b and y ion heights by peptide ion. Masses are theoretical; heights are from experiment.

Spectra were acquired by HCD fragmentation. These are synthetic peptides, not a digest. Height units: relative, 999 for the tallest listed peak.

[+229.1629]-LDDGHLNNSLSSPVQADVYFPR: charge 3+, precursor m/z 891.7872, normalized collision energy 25
mz=497.761; h=250; ann=b7^2
mz=554.783; h=500; ann=b8^2
mz=598.299; h=749; ann=b9^2
mz=654.841; h=250; ann=b10^2
mz=698.357; h=500; ann=b11^2
mz=741.873; h=500; ann=b12^2
mz=767.389; h=250; ann=b5
mz=880.473; h=500; ann=b6
mz=995.495; h=250; ann=y8
mz=1191.616; h=999; ann=y10
mz=1278.648; h=500; ann=y11
mz=1365.680; h=500; ann=y12

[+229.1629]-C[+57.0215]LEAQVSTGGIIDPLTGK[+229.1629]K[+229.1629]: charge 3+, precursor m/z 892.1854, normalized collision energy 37
mz=376.276; h=90; ann=y1
mz=390.201; h=130; ann=b1
mz=395.781; h=40; ann=y3^2
mz=446.305; h=80; ann=y4^2
mz=502.847; h=30; ann=y5^2
mz=503.285; h=80; ann=b2
mz=551.373; h=999; ann=y6^2
mz=608.887; h=50; ann=y7^2
mz=632.328; h=210; ann=b3
mz=665.429; h=30; ann=y8^2
mz=703.365; h=140; ann=b4
mz=733.534; h=20; ann=y2
mz=778.992; h=10; ann=y11^2
mz=790.555; h=70; ann=y3
mz=831.423; h=280; ann=b5
mz=873.032; h=20; ann=y13^2
mz=891.603; h=70; ann=y4
mz=930.492; h=130; ann=b6
mz=1004.687; h=20; ann=y5
mz=1017.524; h=40; ann=b7
mz=1101.740; h=180; ann=y6
mz=1118.571; h=10; ann=b8
mz=1175.593; h=10; ann=b9
mz=1216.767; h=40; ann=y7
mz=1232.614; h=60; ann=b10
mz=1329.851; h=20; ann=y8
mz=1345.698; h=20; ann=b11
mz=1573.809; h=20; ann=b13

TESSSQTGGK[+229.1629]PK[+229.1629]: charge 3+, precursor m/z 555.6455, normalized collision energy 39
mz=231.098; h=559; ann=b2
mz=237.168; h=20; ann=y2^2
mz=318.130; h=120; ann=b3
mz=376.276; h=60; ann=y1
mz=405.162; h=10; ann=b4
mz=415.797; h=60; ann=y3^2
mz=444.308; h=200; ann=y4^2
mz=472.818; h=699; ann=y5^2
mz=473.328; h=919; ann=y2
mz=523.342; h=999; ann=y6^2
mz=587.371; h=350; ann=y7^2
mz=630.887; h=450; ann=y8^2
mz=674.403; h=360; ann=y9^2
mz=717.919; h=919; ann=y10^2
mz=782.441; h=30; ann=y11^2
mz=887.608; h=20; ann=y4
mz=944.629; h=40; ann=y5
mz=1045.677; h=20; ann=y6

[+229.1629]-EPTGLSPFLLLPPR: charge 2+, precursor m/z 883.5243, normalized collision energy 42
mz=175.119; h=300; ann=y1
mz=272.172; h=90; ann=y2
mz=359.213; h=999; ann=b1
mz=369.224; h=659; ann=y3
mz=482.309; h=160; ann=y4
mz=557.313; h=70; ann=b3
mz=595.393; h=60; ann=y5
mz=614.335; h=180; ann=b4
mz=708.477; h=50; ann=y6
mz=727.419; h=190; ann=b5
mz=814.451; h=320; ann=b6
mz=855.545; h=20; ann=y7
mz=952.598; h=160; ann=y8
mz=1039.630; h=120; ann=y9
mz=1058.572; h=160; ann=b8
mz=1152.714; h=30; ann=y10
mz=1171.656; h=80; ann=b9
mz=1209.735; h=70; ann=y11
mz=1284.740; h=40; ann=b10
mz=1310.783; h=60; ann=y12
mz=1397.824; h=10; ann=b11
mz=1407.836; h=320; ann=y13

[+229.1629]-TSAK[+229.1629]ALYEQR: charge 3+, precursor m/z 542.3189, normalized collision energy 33
mz=175.119; h=270; ann=y1
mz=303.178; h=999; ann=y2
mz=331.218; h=70; ann=b1
mz=418.250; h=20; ann=b2
mz=423.776; h=80; ann=b4^2
mz=432.220; h=20; ann=y3
mz=459.295; h=150; ann=b5^2
mz=489.287; h=20; ann=b3
mz=515.837; h=370; ann=b6^2
mz=568.835; h=20; ann=y7^2
mz=595.283; h=30; ann=y4
mz=597.368; h=250; ann=b7^2
mz=604.353; h=30; ann=y8^2
mz=661.890; h=799; ann=b8^2
mz=708.367; h=30; ann=y5
mz=725.919; h=150; ann=b9^2
mz=779.405; h=30; ann=y6

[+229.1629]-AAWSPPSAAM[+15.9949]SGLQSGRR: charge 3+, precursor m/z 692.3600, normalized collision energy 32
mz=175.119; h=329; ann=y1
mz=194.624; h=51; ann=y3^2
mz=238.140; h=25; ann=y4^2
mz=301.207; h=253; ann=b1
mz=302.170; h=25; ann=y5^2
mz=358.712; h=13; ann=y6^2
mz=372.244; h=253; ann=b2
mz=387.222; h=114; ann=y7^2
mz=388.242; h=25; ann=y3
mz=430.738; h=89; ann=y8^2
mz=475.274; h=25; ann=y4
mz=504.256; h=13; ann=y9^2
mz=539.775; h=25; ann=y10^2
mz=558.324; h=278; ann=b3
mz=603.332; h=38; ann=y5
mz=645.356; h=999; ann=b4
mz=715.862; h=164; ann=y14^2
mz=742.409; h=25; ann=b5
mz=759.378; h=126; ann=y15^2
mz=773.438; h=51; ann=y7
mz=852.418; h=126; ann=y16^2
mz=860.470; h=63; ann=y8
mz=887.936; h=164; ann=y17^2
mz=926.493; h=240; ann=b7
mz=950.980; h=139; ann=b17^2
mz=997.530; h=190; ann=b8
mz=1007.505; h=25; ann=y9
mz=1068.568; h=126; ann=b9
mz=1236.611; h=13; ann=y12
mz=1333.664; h=25; ann=y13

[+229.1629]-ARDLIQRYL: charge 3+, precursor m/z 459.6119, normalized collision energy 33
mz=132.102; h=140; ann=y1
mz=229.158; h=200; ann=b2^2
mz=286.671; h=999; ann=b3^2
mz=295.165; h=140; ann=y2
mz=301.207; h=30; ann=b1
mz=343.213; h=130; ann=b4^2
mz=346.708; h=40; ann=y5^2
mz=399.755; h=430; ann=b5^2
mz=451.266; h=140; ann=y3
mz=463.785; h=370; ann=b6^2
mz=541.835; h=40; ann=b7^2
mz=579.325; h=879; ann=y4
mz=692.409; h=410; ann=y5
mz=805.493; h=290; ann=y6
mz=920.520; h=60; ann=y7

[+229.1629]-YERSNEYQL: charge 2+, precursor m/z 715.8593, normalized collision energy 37
mz=132.102; h=74; ann=y1
mz=260.160; h=111; ann=y2
mz=383.208; h=37; ann=b4^2
mz=393.234; h=148; ann=b1
mz=440.230; h=148; ann=b5^2
mz=504.751; h=999; ann=b6^2
mz=522.276; h=222; ann=b2
mz=586.283; h=592; ann=b7^2
mz=650.312; h=888; ann=b8^2
mz=879.452; h=37; ann=b5
mz=909.442; h=111; ann=y7
mz=1008.495; h=259; ann=b6
mz=1038.485; h=74; ann=y8
mz=1171.558; h=148; ann=b7

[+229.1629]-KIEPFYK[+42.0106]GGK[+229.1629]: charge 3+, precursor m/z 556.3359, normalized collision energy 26
mz=330.716; h=140; ann=y4^2
mz=349.226; h=100; ann=b4^2
mz=376.276; h=190; ann=y1
mz=412.247; h=230; ann=y5^2
mz=422.760; h=30; ann=b5^2
mz=433.297; h=170; ann=y2
mz=471.349; h=110; ann=b2
mz=490.319; h=999; ann=y3
mz=504.292; h=100; ann=b6^2
mz=534.308; h=310; ann=y7^2
mz=589.345; h=320; ann=b7^2
mz=600.392; h=360; ann=b3
mz=617.855; h=40; ann=b8^2
mz=660.424; h=290; ann=y4
mz=823.488; h=110; ann=y5
mz=844.513; h=180; ann=b5
mz=970.556; h=20; ann=y6
mz=1007.576; h=60; ann=b6

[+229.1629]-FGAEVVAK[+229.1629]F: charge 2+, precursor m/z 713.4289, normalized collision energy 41
mz=166.086; h=20; ann=y1
mz=377.239; h=230; ann=b1
mz=434.260; h=200; ann=b2
mz=505.297; h=210; ann=b3
mz=523.344; h=240; ann=y2
mz=594.381; h=370; ann=y3
mz=630.889; h=90; ann=b8^2
mz=634.340; h=999; ann=b4
mz=693.450; h=280; ann=y4
mz=733.408; h=699; ann=b5
mz=792.518; h=110; ann=y5
mz=832.477; h=519; ann=b6
mz=903.514; h=270; ann=b7
mz=921.561; h=90; ann=y6
mz=992.598; h=60; ann=y7
mz=1049.619; h=180; ann=y8